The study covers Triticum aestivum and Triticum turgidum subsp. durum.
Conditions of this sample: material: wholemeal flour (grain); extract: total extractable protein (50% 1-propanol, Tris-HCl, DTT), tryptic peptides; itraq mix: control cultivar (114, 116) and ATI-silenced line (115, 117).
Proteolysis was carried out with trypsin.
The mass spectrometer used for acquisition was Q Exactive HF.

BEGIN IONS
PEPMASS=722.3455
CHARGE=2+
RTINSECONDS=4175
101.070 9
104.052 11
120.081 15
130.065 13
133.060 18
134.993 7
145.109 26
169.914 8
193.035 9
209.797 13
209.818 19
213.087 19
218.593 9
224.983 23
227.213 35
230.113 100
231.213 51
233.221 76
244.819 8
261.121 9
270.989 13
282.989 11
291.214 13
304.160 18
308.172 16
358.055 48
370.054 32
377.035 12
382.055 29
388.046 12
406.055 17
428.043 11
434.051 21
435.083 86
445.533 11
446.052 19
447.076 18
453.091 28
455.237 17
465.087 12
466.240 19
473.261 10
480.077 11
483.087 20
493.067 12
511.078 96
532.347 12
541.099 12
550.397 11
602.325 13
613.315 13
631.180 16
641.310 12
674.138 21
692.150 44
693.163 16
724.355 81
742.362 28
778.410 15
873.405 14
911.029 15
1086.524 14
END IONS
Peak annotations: 133.060 y1 +N, 230.113 y2 +P, 308.172 b1 +[+144.1021]-Y, 455.237 b2 +F, 641.310 b3 +W, 742.362 b4 +T, 873.405 b5 +M, 1086.524 b7 +VN, 213.087 y2-NH3, 724.355 b4-H2O, 613.315 a3, 101.070 imm(Q), 104.052 imm(M), 120.081 imm(F), 145.109 whole tag
ID: [+144.1021]-YFWTMVNQPN
Conf.: secure
Alternatives: n/a
Mods: an iTRAQ 4-plex tag on the N-terminus | Chemical formula: C65[13C]3H94N15[15N]O17S | Theoretical neutral mass: 1442.6775 Da | Mass error: -0.7 ppm | Bond coverage: 8 of 9 | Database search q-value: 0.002 | Precursor neutral mass: 1442.676 Da | Termini: one end was not made by the enzyme